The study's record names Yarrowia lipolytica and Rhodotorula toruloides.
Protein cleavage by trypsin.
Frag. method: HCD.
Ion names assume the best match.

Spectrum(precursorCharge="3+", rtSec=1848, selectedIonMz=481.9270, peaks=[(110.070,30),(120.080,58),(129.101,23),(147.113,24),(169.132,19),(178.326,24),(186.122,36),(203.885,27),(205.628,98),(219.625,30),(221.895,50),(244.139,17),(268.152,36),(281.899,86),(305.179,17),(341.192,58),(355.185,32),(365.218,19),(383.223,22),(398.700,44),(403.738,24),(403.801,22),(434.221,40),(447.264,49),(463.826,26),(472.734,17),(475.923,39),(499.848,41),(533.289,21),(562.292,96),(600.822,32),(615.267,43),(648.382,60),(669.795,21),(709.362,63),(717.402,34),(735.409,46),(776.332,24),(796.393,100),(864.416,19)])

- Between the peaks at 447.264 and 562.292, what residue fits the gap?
  Between the peaks lies a gap of 115.028, matching aspartate (D), for which the residue mass is 115.027.

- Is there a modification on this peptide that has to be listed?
  Modifications to report: none.

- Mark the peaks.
  147.113 (y1), 447.264 (y4), 562.292 (y5), 709.362 (y6), 355.185 (y6(2+)), 796.393 (y7), 398.700 (y7(2+)), 600.822 (y11(2+)), 244.139 (b2), 341.192 (b3), 219.625 (b4(2+)), 268.152 (b5(2+)), 648.382 (b6), 735.409 (b7), 129.101 (y1-H2O), 717.402 (b7-H2O), 475.923 (prec-H2O(3+)), 120.080 (immonium F)

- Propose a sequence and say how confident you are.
  SRPPPLSFDGSRK
How sure: secure, 99%

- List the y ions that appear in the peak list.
  y1, y4, y5, y6, y7 and y11.

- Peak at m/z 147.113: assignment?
  You are looking at y1 at m/z 147.113, which corresponds to the last residue (K), charge 1+.